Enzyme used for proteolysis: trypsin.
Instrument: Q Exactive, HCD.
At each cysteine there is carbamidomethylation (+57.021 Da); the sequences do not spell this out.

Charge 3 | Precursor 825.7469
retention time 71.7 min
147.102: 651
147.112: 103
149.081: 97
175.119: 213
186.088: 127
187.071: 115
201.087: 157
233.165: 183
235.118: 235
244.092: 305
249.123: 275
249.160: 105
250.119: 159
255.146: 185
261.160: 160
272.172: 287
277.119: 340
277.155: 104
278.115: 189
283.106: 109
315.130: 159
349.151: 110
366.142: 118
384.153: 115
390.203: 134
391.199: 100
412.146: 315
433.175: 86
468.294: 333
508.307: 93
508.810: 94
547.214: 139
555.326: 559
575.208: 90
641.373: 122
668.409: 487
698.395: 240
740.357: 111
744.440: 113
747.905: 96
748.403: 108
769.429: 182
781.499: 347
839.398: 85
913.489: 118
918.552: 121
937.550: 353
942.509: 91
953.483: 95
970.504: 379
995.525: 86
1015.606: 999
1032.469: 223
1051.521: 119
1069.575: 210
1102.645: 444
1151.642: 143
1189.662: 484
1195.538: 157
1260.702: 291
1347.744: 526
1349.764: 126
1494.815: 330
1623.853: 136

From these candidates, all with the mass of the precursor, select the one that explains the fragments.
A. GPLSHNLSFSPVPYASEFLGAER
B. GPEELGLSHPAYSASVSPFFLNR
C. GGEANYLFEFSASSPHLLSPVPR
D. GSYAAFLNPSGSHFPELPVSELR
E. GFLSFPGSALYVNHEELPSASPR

Option C.

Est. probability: 99%
Annotated peaks: y9 (1015.61); y5 (555.33); y13 (1347.74); y6 (668.41); y11 (1189.66); y10 (1102.65); y7 (781.50); internal FE (277.12); y4 (468.29); y14 (1494.82); b5-NH3 (412.15); b3 (244.09); y12 (1260.70); y2 (272.17); internal FE-CO (249.12); internal PH (235.12); y1 (175.12); internal NY (278.12); y2-NH3 (255.15); internal LF-CO (233.17); internal LF (261.16); internal NY-CO (250.12); b4 (315.13); internal EA (201.09); y15 (1623.85); internal LFE (390.20); internal AN (186.09); y8 (918.55); internal GE (187.07); internal ANY (349.15); y14²⁺+i (748.40); internal YL-CO (249.16); internal YL (277.16); internal NYL (391.20); y14²⁺ (747.91); y9²⁺+i (508.81); y9²⁺ (508.31); y17²⁺ (942.51); b6-NH3 (575.21)